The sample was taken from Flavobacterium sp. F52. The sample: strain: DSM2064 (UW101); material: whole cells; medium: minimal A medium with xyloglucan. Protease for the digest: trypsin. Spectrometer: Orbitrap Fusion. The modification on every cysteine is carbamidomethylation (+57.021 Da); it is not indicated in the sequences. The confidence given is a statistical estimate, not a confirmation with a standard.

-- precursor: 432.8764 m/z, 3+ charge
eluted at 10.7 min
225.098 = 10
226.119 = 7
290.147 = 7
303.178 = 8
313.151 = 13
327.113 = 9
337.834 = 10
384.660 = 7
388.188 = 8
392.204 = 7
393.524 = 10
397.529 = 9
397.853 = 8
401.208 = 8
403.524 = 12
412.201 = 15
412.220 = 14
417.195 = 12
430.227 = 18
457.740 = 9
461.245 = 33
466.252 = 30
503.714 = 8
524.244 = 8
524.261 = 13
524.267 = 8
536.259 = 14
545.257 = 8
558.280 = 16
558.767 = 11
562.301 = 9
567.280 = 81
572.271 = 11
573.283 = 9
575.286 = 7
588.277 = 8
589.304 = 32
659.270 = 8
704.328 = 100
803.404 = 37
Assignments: {"y2 +QR": 303.178, "y4 +SA": 461.245, "y5 +Q": 589.304, "y6 +D": 704.328, "y7 +V": 803.404, "y8 2+ +K": 466.252, "y10 2+ +SD": 567.280, "y5-NH3": 572.271, "y8-NH3 2+": 457.740, "y10-H2O 2+": 558.280, "y10-NH3 2+": 558.767, "b5-H2O": 575.286, "SDKV internal": 430.227}
First choice: YSDKVDQSAQR
How sure: 0.99
Molecular formula: C53H85N17O21
Monoisotopic mass: 1295.6106 Da
Bonds covered: 7 of 10
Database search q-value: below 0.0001
Residues whose order the peaks leave open: S2-D3, S8-A9, Q10-R11